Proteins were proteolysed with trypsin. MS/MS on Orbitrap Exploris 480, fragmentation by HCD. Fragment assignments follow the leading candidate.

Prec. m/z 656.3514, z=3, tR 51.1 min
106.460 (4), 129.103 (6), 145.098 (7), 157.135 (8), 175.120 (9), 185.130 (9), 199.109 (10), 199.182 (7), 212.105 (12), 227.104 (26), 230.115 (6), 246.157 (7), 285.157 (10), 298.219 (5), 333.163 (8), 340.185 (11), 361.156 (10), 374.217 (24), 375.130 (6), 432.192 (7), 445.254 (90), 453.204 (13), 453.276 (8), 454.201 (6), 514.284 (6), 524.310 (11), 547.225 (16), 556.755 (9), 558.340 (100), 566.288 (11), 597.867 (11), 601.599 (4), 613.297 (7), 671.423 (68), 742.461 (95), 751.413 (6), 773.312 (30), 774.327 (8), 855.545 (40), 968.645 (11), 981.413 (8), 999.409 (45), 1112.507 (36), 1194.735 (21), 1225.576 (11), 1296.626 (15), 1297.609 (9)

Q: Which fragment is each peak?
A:
ion	m/z
a2	145.098
LA-CO internal	157.135
y1	175.120
LA internal	185.130
PE-CO internal	199.109
b3-H2O	212.105
PE internal	227.104
b3	230.115
y2	246.157
a4	333.163
b4	361.156
y3	374.217
b5	432.192
y4	445.254
PEPE internal	453.204
PEIL internal	453.276
PEILA internal	524.310
b6	547.225
y5	558.340
PEPEI internal	566.288
y11^2	597.867
y6	671.423
y7	742.461
b8	773.312
y8	855.545
b10-H2O	981.413
b10	999.409
b11	1112.507
y11	1194.735
b12	1225.576
b13	1296.626

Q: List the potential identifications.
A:
1) ATGMADPEPEILAILAQAR (high, 99%)

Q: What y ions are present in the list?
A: y1, y2, y3, y4, y5, y6, y7, y8 and y11.

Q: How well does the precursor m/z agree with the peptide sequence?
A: +6.6 ppm, based on a calculated m/z of 656.3471.

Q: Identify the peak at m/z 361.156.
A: m/z 361.156 corresponds to b4, i.e. the first 4 residues (ATGM), charge 1+.

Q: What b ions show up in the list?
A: b3, b4, b5, b6, b8, b10, b11, b12 and b13.